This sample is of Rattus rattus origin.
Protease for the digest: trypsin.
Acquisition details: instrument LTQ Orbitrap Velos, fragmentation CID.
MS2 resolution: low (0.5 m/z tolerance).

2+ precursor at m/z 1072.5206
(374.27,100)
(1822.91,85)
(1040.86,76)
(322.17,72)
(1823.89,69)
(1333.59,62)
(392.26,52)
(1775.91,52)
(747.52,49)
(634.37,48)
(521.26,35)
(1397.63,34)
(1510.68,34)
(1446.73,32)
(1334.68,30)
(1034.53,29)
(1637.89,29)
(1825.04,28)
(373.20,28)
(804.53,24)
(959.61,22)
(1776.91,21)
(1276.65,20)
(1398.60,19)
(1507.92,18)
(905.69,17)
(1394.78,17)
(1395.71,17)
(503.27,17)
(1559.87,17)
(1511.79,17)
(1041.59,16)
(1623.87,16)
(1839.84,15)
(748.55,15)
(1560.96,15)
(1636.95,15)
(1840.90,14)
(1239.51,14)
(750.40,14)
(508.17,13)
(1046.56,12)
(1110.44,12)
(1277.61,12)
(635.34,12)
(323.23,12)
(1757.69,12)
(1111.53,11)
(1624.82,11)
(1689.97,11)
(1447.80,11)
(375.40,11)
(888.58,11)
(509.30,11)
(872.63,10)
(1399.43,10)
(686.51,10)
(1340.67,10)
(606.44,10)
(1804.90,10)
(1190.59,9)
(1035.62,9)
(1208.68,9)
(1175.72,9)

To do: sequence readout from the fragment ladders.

Given a precursor m/z of 1072.5206 and a charge of 2+, the neutral mass equals 2143.027 Da.

The y series goes from the C-terminus, and its starting value is water plus a proton (19.018):
y2 322.17: +303.15 = a gap that may be F + R, or M(+15.99) + R (this step gives no order)
y ion 508.17: +186.00 = a gap that may be W, or A + D, or E + G, or S + V (this step gives no order)
y ion 750.40: +242.23 = a gap that may be E + L/I, or N + Q (this step gives no order)
y ion 1110.44: +360.04 = residues left unassigned
y ion 1239.51: +129.07 = E
y ion 1340.67: +101.16 = T
y ion 1397.63: +56.96 = G
y ion 1510.68: +113.05 = L/I
y ion 1623.87: +113.19 = L/I
MH+ - last y ion: 520.16 = a gap that may be D + T, or E + S, after taking off the terminal +304.21 (this step gives no order)

b ladder as read from the N-terminus, with a proton (1.007) as the base:
b1 392.26: +391.25 = S with the terminal +304.21
b2 521.26: +129.00 = E
b3 634.37: +113.11 = L/I
b4 747.52: +113.15 = L/I
b5 804.53: +57.01 = G
b7 1034.53: +230.00 = a gap that may be D + D, or E + T, or M + V (this step gives no order)
b9 1208.68: +174.15 = perhaps S + S
b ion 1394.78: +186.10 = a gap that may be W, or A + D, or E + G, or S + V (this step gives no order)
b ion 1507.92: +113.14 = L/I
b ion 1636.95: +129.03 = E
b ion 1822.91: +185.96 = a gap that may be W, or A + D, or E + G, or S + V (this step gives no order)
Step from the final b ion to the whole peptide (MH+ - H2O): 303.11 = a gap that may be F + R, or M(+15.99) + R (this step gives no order)

These singly charged ions give only part of the sequence: (itraq8)-SELLGTE[174.15 Da][186.10 Da]LE[185.96 Da][303.15 Da]. Leu and Ile weigh the same, so both are written L.

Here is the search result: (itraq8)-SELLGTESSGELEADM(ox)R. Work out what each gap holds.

The gap of 174.15 is SS, calculated 174.064.
The gap of 186.10 is GE, calculated 186.064.
The gap of 185.96 is AD, calculated 186.064.
The gap of 303.15 is M(ox)R, calculated 303.137.
Its calculated mass is 2143.026 Da, and the precursor gives 2143.027.

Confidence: secure, 99%
Fragment ions: b15 = 1822.91, y2 = 322.17, b15 M+1 = 1823.89, b1 = 392.26, b4 = 747.52, b3 = 634.37, b2 = 521.26, y13 = 1397.63, y14 = 1510.68, b7 = 1034.53, b5 = 804.53, y13 M+1 = 1398.60, b12 = 1507.92, b11 = 1394.78, b11 M+1 = 1395.71, b2-H2O = 503.27, y14 M+1 = 1511.79, y15 = 1623.87, b4 M+1 = 748.55, b13 = 1636.95, y11 = 1239.51, y6 = 750.40, y4 = 508.17, y10 = 1110.44, b3 M+1 = 635.34, y15 M+1 = 1624.82, y12 = 1340.67, a3 = 606.44, b15-H2O = 1804.90, b9-H2O = 1190.59, b7 M+1 = 1035.62, b9 = 1208.68